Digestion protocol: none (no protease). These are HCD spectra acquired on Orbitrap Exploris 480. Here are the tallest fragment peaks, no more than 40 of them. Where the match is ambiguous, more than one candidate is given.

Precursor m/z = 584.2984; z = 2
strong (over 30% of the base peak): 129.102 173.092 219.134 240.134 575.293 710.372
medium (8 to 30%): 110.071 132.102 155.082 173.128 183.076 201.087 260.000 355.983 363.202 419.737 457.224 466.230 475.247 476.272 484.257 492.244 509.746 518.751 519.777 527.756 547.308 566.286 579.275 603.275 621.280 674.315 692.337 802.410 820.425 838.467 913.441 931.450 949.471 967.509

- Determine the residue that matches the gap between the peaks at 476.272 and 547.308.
  The distance between the peaks is 71.036, which fits the residue mass of alanine (A), 71.037.

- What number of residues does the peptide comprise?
  It has 10 residues.

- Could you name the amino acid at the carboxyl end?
  L/I = leucine or isoleucine.

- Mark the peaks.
  y1+ +L = 132.102, y2+ +S = 219.134, y4+ +KE = 476.272, y5+ +A = 547.308, y6+ +Y = 710.372, y7+ +K = 838.467, y7++ = 419.737, y8+ +E = 967.509, y8++ = 484.257, y9++ +A = 519.777, b2+ +EA = 201.087, b7+ = 820.425, b8+ +E = 949.471, b9++ +S = 518.751, b2-H2O+ = 183.076, b5-H2O+ = 603.275, b6-H2O+ = 674.315, b7-H2O+ = 802.410, b8-H2O+ = 931.450, b8-H2O++ = 466.230, b9-H2O++ = 509.746, a2+ = 173.092, precursor-H2O++ = 575.293, int(KYA) = 363.202, int(AEKY) = 492.244

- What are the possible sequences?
  EAEKYAKESL
Certainty: 0.99